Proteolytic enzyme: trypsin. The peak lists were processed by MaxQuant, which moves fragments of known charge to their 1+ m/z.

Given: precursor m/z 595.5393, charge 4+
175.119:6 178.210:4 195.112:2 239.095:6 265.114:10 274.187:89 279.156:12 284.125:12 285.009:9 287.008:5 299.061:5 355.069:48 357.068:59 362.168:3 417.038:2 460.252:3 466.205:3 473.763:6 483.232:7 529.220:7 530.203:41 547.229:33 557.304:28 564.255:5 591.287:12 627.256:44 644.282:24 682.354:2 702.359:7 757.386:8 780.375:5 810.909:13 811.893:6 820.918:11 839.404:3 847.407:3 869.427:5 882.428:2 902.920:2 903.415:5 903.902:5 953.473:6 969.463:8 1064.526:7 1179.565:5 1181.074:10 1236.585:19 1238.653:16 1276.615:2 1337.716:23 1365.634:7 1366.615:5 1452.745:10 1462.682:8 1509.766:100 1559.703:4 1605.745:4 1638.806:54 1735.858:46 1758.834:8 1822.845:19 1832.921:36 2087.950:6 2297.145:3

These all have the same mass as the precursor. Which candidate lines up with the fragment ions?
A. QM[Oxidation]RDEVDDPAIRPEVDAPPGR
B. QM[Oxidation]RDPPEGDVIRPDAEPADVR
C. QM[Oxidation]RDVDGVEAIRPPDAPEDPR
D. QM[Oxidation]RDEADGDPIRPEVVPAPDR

B = QM[Oxidation]RDPPEGDVIRPDAEPADVR.

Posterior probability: 0.99
Identified fragments: 175.12 y1, 195.11 y3^2, 265.11 b4-H2O^2, 274.19 y2, 279.16 y5^2, 284.13 internal-PEG, 362.17 b6-H2O^2, 460.25 y4, 483.23 b4-CH4SO, 529.22 b4-H2O, 530.20 b4-NH3, 547.23 b4, 557.30 y5, 591.29 parent-NH3^4, 627.26 b5-NH3, 644.28 b5, 757.39 y7, 810.91 y15-H2O^2, 811.89 b14^2, 847.41 b15^2, 902.92 b16-H2O^2, 903.42 b16-NH3^2, 969.46 y9, 1238.65 y11, 1337.72 y12, 1452.75 y13, 1509.77 y14, 1605.75 b14-NH3, 1638.81 y15, 1735.86 y16, 1758.83 b16-CH4SO, 1822.85 b16, 1832.92 y17, 2087.95 b19-H2O